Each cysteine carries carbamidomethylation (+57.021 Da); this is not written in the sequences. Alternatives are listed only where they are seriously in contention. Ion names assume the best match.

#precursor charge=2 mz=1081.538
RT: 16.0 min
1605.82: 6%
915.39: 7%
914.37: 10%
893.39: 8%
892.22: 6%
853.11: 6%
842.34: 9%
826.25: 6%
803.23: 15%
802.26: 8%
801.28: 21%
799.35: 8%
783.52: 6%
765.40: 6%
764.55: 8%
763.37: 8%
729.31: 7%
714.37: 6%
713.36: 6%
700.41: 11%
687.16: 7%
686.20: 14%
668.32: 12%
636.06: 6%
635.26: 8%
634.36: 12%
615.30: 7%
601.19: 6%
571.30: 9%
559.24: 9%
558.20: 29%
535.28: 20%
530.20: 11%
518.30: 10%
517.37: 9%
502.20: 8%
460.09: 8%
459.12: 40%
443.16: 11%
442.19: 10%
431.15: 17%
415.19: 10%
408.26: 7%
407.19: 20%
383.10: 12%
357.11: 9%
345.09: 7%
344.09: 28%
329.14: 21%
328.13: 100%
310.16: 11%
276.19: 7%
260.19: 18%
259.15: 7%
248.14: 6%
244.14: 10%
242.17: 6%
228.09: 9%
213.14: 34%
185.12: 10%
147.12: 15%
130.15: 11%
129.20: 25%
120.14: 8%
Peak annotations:
mz,ion
328.13,b3+
459.12,b4+
213.14,b2+
558.20,b5+
801.28,b7+
535.28,y4+
407.19,y3+
260.19,y2+
431.15,a4+
803.23,y13++
147.12,y1+
686.20,b6+
634.36,y5+
668.32,b6-H2O+
530.20,a5+
310.16,b3-H2O+
700.41,b12++
518.30,y4-NH3+
185.12,a2+
914.37,b8+
559.24,b5+ isotope
571.30,b10++
517.37,y4-H2O+
120.14,immonium F
460.09,b4+ isotope
763.37,y6+
802.26,b7+ isotope
915.39,b8+ isotope
408.26,y3+ isotope
687.16,b6+ isotope
242.17,y2-H2O+
Top candidate: DPDMVKDIINEEEVQFLK
Match probability: 99%
Competing matches: nothing close
Modifications: none | Formula: C95H152N22O33S | Backbone bonds with an ion: 14 of 17 | Measured neutral mass: 2161.061 Da | Residues the ladder does not order: D1-P2, I9-N10

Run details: For digestion, trypsin was used. For these measurements the instrument was Orbitrap Fusion Lumos. Fragment masses are of low resolution, good to about 0.5 m/z.